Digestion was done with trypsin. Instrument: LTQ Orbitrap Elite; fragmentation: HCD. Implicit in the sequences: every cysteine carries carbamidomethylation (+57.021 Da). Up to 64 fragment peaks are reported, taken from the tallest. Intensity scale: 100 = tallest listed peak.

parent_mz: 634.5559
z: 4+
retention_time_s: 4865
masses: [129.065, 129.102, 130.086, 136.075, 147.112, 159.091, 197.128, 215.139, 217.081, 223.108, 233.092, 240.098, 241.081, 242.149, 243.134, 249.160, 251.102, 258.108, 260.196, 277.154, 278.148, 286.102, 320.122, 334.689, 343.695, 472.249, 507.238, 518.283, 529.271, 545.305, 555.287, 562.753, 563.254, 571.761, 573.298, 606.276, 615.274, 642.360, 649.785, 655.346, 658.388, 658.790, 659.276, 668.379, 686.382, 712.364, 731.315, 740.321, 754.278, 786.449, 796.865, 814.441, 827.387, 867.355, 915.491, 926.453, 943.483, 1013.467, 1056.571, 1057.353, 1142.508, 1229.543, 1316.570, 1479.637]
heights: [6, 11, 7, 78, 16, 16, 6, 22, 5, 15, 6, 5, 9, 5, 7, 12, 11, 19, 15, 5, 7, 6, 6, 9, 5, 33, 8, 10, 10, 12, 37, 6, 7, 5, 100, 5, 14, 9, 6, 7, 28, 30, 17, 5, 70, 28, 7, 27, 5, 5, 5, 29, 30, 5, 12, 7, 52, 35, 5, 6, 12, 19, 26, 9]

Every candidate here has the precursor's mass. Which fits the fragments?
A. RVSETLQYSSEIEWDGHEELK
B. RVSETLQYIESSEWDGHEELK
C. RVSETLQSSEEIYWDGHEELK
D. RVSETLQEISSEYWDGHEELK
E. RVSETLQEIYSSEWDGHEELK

The answer is RVSETLQEIYSSEWDGHEELK, option E. How many b and y ions does each candidate match? 15 for A, 19 for B, 13 for C, 18 for D and 24 for E.

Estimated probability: 0.99
Peak identities: y1-18 (129.102), y1-17 (130.086), imm. Y (136.075), y1 (147.112), imm. W (159.091), TL-18 internal (197.128), TL internal (215.139), SE internal (217.081), YS-28 internal (223.108), YS-18 internal (233.092), QE-18 internal (240.098), LQ internal (242.149), EI internal (243.134), IY-28 internal (249.160), YS internal (251.102), QE internal (258.108), y2 (260.196), IY internal (277.154), b5-18^2 (278.148), b6-18^2 (334.689), b6^2 (343.695), b4 (472.249), y8^2 (507.238), y4 (518.283), a5 (545.305), b5-18 (555.287), y9-18^2 (562.753), y9-18^2 M+1 (563.254), y9^2 (571.761), b5 (573.298), y10^2 (615.274), y11-18^2 (649.785), y5 (655.346), a6 (658.388), y11^2 (658.790), b6 (686.382), y6 (712.364), y12-18^2 (731.315), y12^2 (740.321), a7 (786.449), y13^2 (796.865), b7 (814.441), y7 (827.387), a8 (915.491), b8-17 (926.453), b8 (943.483), y8 (1013.467), b9 (1056.571), y9 (1142.508), y10 (1229.543), y11 (1316.570), y12 (1479.637)